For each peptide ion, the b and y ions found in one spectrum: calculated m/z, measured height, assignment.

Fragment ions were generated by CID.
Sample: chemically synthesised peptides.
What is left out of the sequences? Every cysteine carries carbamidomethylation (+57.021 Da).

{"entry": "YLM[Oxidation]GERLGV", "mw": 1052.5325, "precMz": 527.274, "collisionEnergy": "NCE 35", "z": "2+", "peak_list": [[175.108, 30, "y_2"], [277.155, 210, "b_2"], [288.192, 30, "y_3"], [383.681, 20, "b_6²⁺"], [389.200, 340, "y_7²⁺"], [424.190, 210, "b_3"], [440.223, 50, "b_7²⁺"], [444.293, 120, "y_4"], [445.742, 170, "y_8²⁺"], [468.734, 130, "b_8²⁺"], [481.212, 30, "b_4"], [573.336, 50, "y_5"], [610.254, 40, "b_5"], [630.357, 750, "y_6"], [766.355, 80, "b_6"], [777.392, 1000, "y_7"], [879.439, 70, "b_7"], [890.476, 30, "y_8"], [936.461, 20, "b_8"]]}

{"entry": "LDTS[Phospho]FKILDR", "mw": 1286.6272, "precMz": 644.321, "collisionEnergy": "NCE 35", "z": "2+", "peak_list": [[229.118, 120, "b_2"], [290.146, 150, "y_2"], [330.166, 80, "b_3"], [386.667, 20, "b_6²⁺"], [396.242, 40, "y_6²⁺"], [403.230, 540, "y_3"], [443.210, 20, "b_7²⁺"], [479.742, 230, "y_7²⁺"], [497.164, 50, "b_4"], [499.752, 40, "b_8²⁺"], [516.314, 1000, "y_4"], [530.265, 920, "y_8²⁺"], [557.265, 30, "b_9²⁺"], [587.779, 290, "y_9²⁺"], [772.328, 150, "b_6"], [791.477, 620, "y_6"], [885.412, 180, "b_7"], [958.476, 40, "y_7"], [998.496, 170, "b_8"], [1059.523, 20, "y_8"], [1113.523, 490, "b_9"]]}

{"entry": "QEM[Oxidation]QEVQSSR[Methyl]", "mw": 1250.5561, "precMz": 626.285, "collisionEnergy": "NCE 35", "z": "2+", "peak_list": [[189.135, 20, "y_1"], [258.108, 50, "b_2"], [276.167, 160, "y_2"], [363.199, 580, "y_3"], [405.144, 160, "b_3"], [491.257, 1000, "y_4"], [497.735, 230, "y_8²⁺"], [533.202, 30, "b_4"], [562.256, 290, "y_9²⁺"], [590.326, 590, "y_5"], [662.245, 60, "b_5"], [719.368, 210, "y_6"], [761.313, 90, "b_6"], [847.427, 160, "y_7"], [889.372, 90, "b_7"], [994.462, 100, "y_8"], [1063.436, 10, "b_9"]]}

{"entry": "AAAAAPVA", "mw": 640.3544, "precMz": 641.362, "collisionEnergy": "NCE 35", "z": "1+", "peak_list": [[214.119, 50, "b_3"], [285.156, 180, "b_4"], [286.176, 1000, "y_3"], [356.193, 710, "b_5"], [357.213, 170, "y_4"], [428.250, 50, "y_5"], [453.246, 80, "b_6"], [499.287, 60, "y_6"], [552.314, 610, "b_7"]]}